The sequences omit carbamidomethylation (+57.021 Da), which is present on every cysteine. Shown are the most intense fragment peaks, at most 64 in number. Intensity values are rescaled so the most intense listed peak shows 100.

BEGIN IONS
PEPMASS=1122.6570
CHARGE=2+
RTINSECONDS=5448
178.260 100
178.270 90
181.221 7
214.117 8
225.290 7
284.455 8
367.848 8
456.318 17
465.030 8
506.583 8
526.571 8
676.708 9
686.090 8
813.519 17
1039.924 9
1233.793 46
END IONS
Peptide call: NVLNSQNLQPPIIPLFPVIK
Confidence: possible
Neutral mass: 2243.299 Da
Annotated peaks: 214.117: b2, 456.318: y4, 813.519: y7, 1233.793: y11

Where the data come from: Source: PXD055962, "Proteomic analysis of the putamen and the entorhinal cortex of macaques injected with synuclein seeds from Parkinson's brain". Recorded for this sample: organism: Papio (baboon). Digestion: trypsin. Note that the data were acquired on Orbitrap Fusion Lumos with HCD fragmentation.